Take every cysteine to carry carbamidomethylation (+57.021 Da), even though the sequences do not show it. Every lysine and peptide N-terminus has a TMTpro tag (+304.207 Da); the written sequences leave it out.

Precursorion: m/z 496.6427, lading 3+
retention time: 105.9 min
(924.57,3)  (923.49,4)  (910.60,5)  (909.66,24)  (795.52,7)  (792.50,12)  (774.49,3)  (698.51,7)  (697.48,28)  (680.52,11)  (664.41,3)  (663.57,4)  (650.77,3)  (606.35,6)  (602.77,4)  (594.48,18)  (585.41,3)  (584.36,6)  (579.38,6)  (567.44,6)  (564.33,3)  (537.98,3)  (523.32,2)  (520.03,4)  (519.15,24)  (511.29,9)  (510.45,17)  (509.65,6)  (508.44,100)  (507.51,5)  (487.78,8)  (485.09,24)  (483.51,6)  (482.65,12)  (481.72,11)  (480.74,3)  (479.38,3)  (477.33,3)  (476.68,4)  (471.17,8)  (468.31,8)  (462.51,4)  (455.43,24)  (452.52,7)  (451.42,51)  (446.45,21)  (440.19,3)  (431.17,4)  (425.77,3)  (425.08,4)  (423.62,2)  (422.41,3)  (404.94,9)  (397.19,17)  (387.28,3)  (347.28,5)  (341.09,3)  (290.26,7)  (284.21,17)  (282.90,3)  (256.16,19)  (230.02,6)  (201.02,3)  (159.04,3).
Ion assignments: 451.42: y(1), 579.38: y(2), 567.44: b(2), 284.21: b(2)^2, 909.66: b(5), 455.43: b(5)^2, 446.45: b(5)-H2O^2, 510.45: b(6)-H2O^2, 404.94: y(4)^2 or b(4)^2, 680.52: y(3) or b(3), 452.52: y(1) isotope, 910.60: b(5) isotope
Candidates, best first:
1. VYLQTQK (0.60)
Neutral mass: 1486.906 Da

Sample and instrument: Biological source: Mus musculus. Half retinas extracted in methanol:acetonitrile:water, protein pellets resolubilized, reduced, alkylated, trypsin digested, C18 cleaned, TMTpro 16-plex labelled with pooled carrier; nanoLC 180 min on Orbitrap Eclipse with FAIMS, SPS MS3 real-time search, positive mode. Proteins were proteolysed with trypsin. Mass spectrometer: Orbitrap Eclipse. Fragmentation method: CID. Fragments were measured at unit resolution, so match them within 0.5 m/z.